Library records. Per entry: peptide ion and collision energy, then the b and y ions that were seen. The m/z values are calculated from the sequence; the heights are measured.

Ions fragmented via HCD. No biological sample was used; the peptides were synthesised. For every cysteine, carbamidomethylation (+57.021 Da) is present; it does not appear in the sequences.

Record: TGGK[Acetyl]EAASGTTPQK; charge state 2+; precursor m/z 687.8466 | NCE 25
[147.113, 1200] [y_1+]
[159.076, 400] [b_2+]
[216.098, 200] [b_3+]
[275.171, 300] [y_2+]
[372.224, 10000] [y_3+]
[386.203, 6802] [b_4+]
[473.272, 2900] [y_4+]
[515.246, 5298] [b_5+]
[574.320, 800] [y_5+]
[580.301, 2300] [y_11++]
[586.283, 3799] [b_6+]
[608.812, 2600] [y_12++]
[631.341, 4700] [y_6+]
[637.323, 900] [y_13++]
[657.320, 3601] [b_7+]
[718.373, 8901] [y_7+]
[744.352, 1500] [b_8+]
[789.410, 8501] [y_8+]
[801.374, 400] [b_9+]
[860.447, 9902] [y_9+]
[902.421, 1100] [b_10+]
[989.490, 9902] [y_10+]
[1003.469, 2000] [b_11+]
[1159.595, 300] [y_11+]
[1216.617, 400] [y_12+]
[1228.580, 600] [b_13+]

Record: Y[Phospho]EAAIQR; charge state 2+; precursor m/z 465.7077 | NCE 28
[175.119, 2700] [y_1+]
[303.178, 2800] [y_2+]
[373.080, 3701] [b_2+]
[416.262, 3101] [y_3+]
[444.117, 1500] [b_3+]
[487.299, 3601] [y_4+]
[515.154, 600] [b_4+]
[558.336, 10000] [y_5+]
[687.378, 1000] [y_6+]

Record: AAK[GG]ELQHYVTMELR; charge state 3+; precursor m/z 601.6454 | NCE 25
[143.081, 1500] [b_2+]
[288.203, 3000] [y_2+]
[385.219, 3301] [b_3+]
[446.735, 1801] [b_7++]
[514.262, 4299] [b_4+]
[524.766, 3201] [y_8++]
[528.267, 3101] [b_8++]
[548.286, 1300] [y_4+]
[577.801, 5601] [b_9++]
[588.795, 700] [y_9++]
[628.325, 1100] [b_10++]
[645.337, 2400] [y_10++]
[649.334, 8501] [y_5+]
[709.858, 8501] [y_11++]
[748.402, 4600] [y_6+]
[755.405, 800] [b_6+]
[758.367, 2400] [b_12++]
[830.927, 10000] [y_12++]
[866.446, 1100] [y_13++]
[911.466, 2400] [y_7+]
[1048.524, 700] [y_8+]

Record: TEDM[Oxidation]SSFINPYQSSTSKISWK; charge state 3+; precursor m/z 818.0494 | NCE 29
[147.113, 3708] [y_1+]
[231.098, 5967] [b_2+]
[333.192, 1774] [y_2+]
[346.124, 5322] [b_3+]
[420.224, 3872] [y_3+]
[493.160, 1451] [b_4+]
[533.308, 968] [y_4+]
[657.838, 968] [y_11++]
[661.403, 968] [y_5+]
[706.364, 10000] [y_12++]
[748.435, 1129] [y_6+]
[763.386, 7583] [y_13++]
[814.292, 1129] [b_7+]
[819.928, 2903] [y_14++]
[849.483, 1451] [y_7+]
[893.462, 3708] [y_15++]
[927.376, 1451] [b_8+]
[936.515, 3225] [y_8+]
[936.978, 2742] [y_16++]
[980.494, 5000] [y_17++]
[1023.547, 6934] [y_9+]
[1041.419, 1613] [b_9+]
[1054.012, 1129] [y_18++]
[1111.525, 3064] [y_19++]
[1151.605, 4194] [y_10+]
[1314.669, 1290] [y_11+]
[1411.722, 6934] [y_12+]
[1525.765, 1613] [y_13+]

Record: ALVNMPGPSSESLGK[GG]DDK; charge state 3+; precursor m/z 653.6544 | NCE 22
[147.113, 100] [y_1+]
[185.128, 1400] [b_2+]
[262.140, 200] [y_2+]
[284.197, 500] [b_3+]
[398.240, 400] [b_4+]
[529.280, 1000] [b_5+]
[546.762, 100] [y_9++]
[638.804, 300] [y_11++]
[667.315, 400] [y_12++]
[676.326, 600] [y_5+]
[715.842, 10000] [y_13++]
[781.362, 1700] [y_14++]
[789.410, 100] [y_6+]
[838.383, 2700] [y_15++]
[849.412, 100] [b_16++]
[876.442, 300] [y_7+]
[887.917, 2700] [y_16++]
[1170.546, 100] [b_12+]
[1430.676, 200] [y_13+]

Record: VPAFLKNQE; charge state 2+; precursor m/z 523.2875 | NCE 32
[148.060, 700] [y_1+]
[197.128, 2300] [b_2+]
[268.166, 900] [b_3+]
[276.119, 300] [y_2+]
[389.708, 100] [y_6++]
[390.162, 1000] [y_3+]
[415.234, 400] [b_4+]
[473.753, 10000] [y_8++]
[518.257, 3201] [y_4+]
[528.318, 400] [b_5+]
[631.341, 3501] [y_5+]
[770.456, 100] [b_7+]
[778.409, 4800] [y_6+]
[849.446, 4700] [y_7+]
[898.515, 200] [b_8+]
[946.499, 1700] [y_8+]